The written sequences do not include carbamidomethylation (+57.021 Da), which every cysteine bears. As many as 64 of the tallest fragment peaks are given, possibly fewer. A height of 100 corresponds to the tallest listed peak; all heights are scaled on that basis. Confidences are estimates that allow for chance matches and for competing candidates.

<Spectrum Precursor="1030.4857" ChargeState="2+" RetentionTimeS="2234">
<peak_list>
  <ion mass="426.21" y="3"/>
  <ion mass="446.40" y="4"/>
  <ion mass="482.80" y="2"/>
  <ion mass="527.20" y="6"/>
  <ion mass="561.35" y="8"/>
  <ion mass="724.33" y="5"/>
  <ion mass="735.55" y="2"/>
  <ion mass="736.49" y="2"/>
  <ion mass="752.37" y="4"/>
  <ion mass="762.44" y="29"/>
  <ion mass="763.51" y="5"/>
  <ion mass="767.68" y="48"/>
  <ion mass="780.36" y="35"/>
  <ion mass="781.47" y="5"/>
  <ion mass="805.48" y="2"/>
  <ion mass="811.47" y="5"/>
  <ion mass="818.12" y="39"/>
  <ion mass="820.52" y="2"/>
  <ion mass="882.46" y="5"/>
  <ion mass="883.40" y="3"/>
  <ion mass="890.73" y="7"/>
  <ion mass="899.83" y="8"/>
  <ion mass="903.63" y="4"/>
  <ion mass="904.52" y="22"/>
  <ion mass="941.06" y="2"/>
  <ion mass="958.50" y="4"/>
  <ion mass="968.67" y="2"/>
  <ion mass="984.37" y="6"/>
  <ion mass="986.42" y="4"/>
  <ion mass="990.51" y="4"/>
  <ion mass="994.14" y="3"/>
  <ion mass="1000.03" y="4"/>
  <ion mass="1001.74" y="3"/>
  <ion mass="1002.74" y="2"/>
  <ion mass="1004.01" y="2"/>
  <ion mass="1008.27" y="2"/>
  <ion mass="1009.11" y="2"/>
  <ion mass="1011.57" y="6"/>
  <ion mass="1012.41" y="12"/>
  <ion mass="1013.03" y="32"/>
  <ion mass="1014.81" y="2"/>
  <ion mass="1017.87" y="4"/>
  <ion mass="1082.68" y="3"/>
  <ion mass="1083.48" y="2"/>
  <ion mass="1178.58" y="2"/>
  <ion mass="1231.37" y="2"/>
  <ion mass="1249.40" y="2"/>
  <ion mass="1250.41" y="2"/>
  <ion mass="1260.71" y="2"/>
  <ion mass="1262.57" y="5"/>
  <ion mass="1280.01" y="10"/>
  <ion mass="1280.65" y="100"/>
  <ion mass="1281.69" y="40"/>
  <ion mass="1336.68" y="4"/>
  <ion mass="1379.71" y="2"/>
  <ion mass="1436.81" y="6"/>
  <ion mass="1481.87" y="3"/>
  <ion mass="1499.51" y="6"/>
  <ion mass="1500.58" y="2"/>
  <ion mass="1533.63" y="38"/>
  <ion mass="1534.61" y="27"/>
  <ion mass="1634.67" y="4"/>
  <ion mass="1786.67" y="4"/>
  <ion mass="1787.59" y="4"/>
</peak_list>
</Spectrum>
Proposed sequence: VYYTPGVPTAEASYN(deam)GDVR, probability 95%
Precursor error: +1.6 ppm
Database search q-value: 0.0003
Precursor neutral mass: 2058.957 Da
Order not fixed by the main ion series: V1-Y3, P8-T9, G16-D17, V18-R19
Fragment annotation:
m/z 426.21: b3+
m/z 446.40: y4+
m/z 527.20: b4+
m/z 561.35: y5+
m/z 724.33: y6+
m/z 752.37: a7+
m/z 762.44: b7-H2O+
m/z 763.51: b7-H2O+ isotope
m/z 767.68: y15++
m/z 780.36: b7+
m/z 781.47: b7+ isotope
m/z 811.47: y7+
m/z 818.12: y16++
m/z 882.46: y8+
m/z 883.40: y8+ isotope
m/z 1011.57: y9+
m/z 1082.68: y10+
m/z 1178.58: b11+
m/z 1262.57: y12-H2O+
m/z 1280.65: y12+
m/z 1281.69: y12+ isotope
m/z 1336.68: b13+
m/z 1379.71: y13+
m/z 1436.81: y14+
m/z 1481.87: b14-H2O+
m/z 1533.63: y15+
m/z 1534.61: y15+ isotope
m/z 1786.67: b17+
m/z 1787.59: b17+ isotope

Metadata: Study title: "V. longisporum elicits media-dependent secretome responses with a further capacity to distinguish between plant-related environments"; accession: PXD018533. The analysed material came from Verticillium longisporum. Sample conditions: strain: Vl43; material: culture supernatant (exoproteome); medium: simulated xylem medium; time: 4 days in test medium after 4 days pre-culture. Protease used: trypsin. Peptides were fragmented with CID and the spectra were recorded on LTQ Orbitrap Velos. Fragments were measured at unit resolution, so match them within 0.5 m/z.